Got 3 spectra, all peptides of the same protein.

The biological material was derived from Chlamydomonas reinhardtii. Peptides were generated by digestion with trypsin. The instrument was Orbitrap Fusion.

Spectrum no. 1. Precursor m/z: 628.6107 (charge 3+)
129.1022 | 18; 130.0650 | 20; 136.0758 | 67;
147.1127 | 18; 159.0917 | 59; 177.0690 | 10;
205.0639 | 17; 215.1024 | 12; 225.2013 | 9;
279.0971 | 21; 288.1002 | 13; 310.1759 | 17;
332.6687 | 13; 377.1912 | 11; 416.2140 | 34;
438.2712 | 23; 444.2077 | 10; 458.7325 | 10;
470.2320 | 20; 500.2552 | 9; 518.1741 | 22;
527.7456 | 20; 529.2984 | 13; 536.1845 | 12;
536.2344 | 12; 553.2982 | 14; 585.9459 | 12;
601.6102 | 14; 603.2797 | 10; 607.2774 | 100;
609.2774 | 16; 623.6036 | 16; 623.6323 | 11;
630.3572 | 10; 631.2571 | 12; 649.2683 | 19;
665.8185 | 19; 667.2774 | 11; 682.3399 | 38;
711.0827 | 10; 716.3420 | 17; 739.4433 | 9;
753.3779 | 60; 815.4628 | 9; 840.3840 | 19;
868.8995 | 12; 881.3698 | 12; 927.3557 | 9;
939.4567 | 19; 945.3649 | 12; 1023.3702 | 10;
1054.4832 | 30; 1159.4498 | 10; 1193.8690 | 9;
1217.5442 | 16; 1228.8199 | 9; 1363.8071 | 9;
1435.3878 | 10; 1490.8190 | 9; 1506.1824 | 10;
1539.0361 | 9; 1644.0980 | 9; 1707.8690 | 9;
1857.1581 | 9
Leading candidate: M(ox)GM(ox)TTIYDWAEDKYK
Posterior probability: 0.99
Matched peaks:
607.2774,prec-CH4SO+++
136.0758,imm. Y
753.3779,y6+
159.0917,imm. W
682.3399,y5+
1054.4832,y8+
438.2712,y3+
279.0971,internal YD
527.7456,y8++
470.2320,y7++
939.4567,y7+
649.2683,b6-H2O+
840.3840,y13++
665.8185,y10++
147.1127,y1+
129.1022,y1-H2O+
310.1759,y2+
205.0639,b2+
716.3420,y11++
609.2774,y9++
1217.5442,y9+
553.2982,y4+
288.1002,b3-CH4SO+
332.6687,y5-H2O++
881.3698,b8-CH4SO+
536.1845,b5-H2O+
945.3649,b8+
536.2344,internal EDKY
868.8995,y14++
667.2774,b6+
377.1912,y6++
177.0690,a2+
603.2797,b6-CH4SO+
444.2077,internal AEDK
927.3557,b8-H2O+

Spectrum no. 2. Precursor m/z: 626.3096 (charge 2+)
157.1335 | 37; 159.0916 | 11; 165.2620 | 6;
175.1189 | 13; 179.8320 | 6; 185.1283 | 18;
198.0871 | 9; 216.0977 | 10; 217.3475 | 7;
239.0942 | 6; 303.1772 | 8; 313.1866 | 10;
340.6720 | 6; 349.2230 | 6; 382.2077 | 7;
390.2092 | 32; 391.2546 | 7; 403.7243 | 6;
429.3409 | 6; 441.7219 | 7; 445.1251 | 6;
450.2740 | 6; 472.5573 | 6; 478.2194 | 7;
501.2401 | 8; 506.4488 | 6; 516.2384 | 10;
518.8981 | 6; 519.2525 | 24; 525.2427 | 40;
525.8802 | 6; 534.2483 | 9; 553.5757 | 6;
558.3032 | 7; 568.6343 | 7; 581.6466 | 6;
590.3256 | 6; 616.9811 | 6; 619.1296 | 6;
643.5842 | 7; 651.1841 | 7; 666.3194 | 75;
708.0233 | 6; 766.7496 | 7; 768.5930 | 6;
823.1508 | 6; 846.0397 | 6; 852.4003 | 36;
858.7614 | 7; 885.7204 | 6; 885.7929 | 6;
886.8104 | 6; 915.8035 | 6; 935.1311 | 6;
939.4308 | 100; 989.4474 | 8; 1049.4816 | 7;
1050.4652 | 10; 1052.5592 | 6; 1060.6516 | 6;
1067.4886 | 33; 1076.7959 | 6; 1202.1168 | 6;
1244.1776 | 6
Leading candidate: ALQSWFESQR
Posterior probability: 0.99
Matched peaks:
939.4308,y7+
666.3194,y5+
525.2427,y8-H2O++
157.1335,a2+
852.4003,y6+
1067.4886,y8+
390.2092,y3+
519.2525,y4+
185.1283,b2+
175.1189,y1+
159.0916,imm. W
216.0977,internal QS
1050.4652,y8-NH3+
313.1866,b3+
534.2483,y8++
198.0871,internal QS-H2O
501.2401,y4-H2O+
303.1772,y2+
1049.4816,y8-H2O+
382.2077,b4-H2O+

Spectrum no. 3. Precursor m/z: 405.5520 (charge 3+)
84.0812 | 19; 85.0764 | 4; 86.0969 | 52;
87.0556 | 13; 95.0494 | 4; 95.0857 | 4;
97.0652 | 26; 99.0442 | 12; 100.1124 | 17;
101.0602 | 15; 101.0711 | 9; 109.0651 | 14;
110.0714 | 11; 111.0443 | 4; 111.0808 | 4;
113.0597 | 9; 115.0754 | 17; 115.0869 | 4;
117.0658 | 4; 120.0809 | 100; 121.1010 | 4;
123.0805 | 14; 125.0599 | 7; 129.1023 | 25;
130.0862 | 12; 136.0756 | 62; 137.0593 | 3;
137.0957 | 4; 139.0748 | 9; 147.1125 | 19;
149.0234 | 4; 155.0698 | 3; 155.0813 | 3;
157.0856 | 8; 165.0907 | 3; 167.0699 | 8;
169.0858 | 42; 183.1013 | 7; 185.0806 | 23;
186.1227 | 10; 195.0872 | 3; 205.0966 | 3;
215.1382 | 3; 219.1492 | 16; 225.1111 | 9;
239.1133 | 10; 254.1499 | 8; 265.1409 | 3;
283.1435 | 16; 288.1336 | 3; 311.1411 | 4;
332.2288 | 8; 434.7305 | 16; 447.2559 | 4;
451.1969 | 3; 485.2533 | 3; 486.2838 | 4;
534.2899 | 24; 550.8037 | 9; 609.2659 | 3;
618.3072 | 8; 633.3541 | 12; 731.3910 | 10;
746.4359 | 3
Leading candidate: YFGTLVSDGKK
Posterior probability: 0.99
Matched peaks:
120.0809,imm. F
136.0756,imm. Y
86.0969,imm. L/I
129.1023,y1-H2O+
534.2899,y5+
147.1125,y1+
84.0812,imm. K-NH3
283.1435,a2+
130.0862,y1-NH3+
633.3541,y6+
186.1227,internal GK
332.2288,y3+
311.1411,b2+
447.2559,y4+
451.1969,b4-H2O+
746.4359,y7+
205.0966,internal FG
215.1382,internal TL

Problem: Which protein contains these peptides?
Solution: Inositol polyphosphate multikinase (CHLRE_12g555450v5, A8IYR0).

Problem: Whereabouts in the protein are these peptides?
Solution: YFGTLVSDGKK (90-100), MGMTTIYDWAEDKYK (121-135), ALQSWFESQR (214-223).

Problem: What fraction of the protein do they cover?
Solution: covered=36; length=289 residues; coverage=12%